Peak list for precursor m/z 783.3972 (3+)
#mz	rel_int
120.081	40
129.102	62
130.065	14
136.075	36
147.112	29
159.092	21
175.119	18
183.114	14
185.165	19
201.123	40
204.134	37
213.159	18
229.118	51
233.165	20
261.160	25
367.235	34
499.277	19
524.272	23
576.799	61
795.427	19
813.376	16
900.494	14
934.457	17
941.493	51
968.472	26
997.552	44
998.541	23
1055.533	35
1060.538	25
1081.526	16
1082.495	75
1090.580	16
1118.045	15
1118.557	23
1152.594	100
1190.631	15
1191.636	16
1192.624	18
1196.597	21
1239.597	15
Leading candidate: IDSGAYQGYKIPPYYDSLIGK (0.90)
Modifications: none
Error: -1.6 ppm
Matched intensity: 47%
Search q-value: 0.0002
Precursor neutral mass: 2347.170 Da
Order taken from the database: S3-I11, P13-Y14, Y15-I19
Matched peaks: 147.112 y1+; 204.134 y2+; 795.427 y7+; 1055.533 y9+; 1152.594 y10+; 576.799 y10++; 1060.538 y19++; 1118.045 y20++; 229.118 b2+; 1196.597 b11+; 129.102 y1-H2O+; 201.123 a2+; 136.075 Imm-Y; 1118.557 y20++ M+1

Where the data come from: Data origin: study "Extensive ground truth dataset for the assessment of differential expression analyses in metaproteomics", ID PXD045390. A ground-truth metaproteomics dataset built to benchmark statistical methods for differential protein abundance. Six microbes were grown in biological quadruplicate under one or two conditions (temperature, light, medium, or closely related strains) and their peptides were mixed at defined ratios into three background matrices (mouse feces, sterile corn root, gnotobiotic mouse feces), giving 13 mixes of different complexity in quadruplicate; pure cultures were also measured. Proteins were proteolysed with trypsin. MS/MS on Orbitrap Exploris 480, fragmentation by HCD.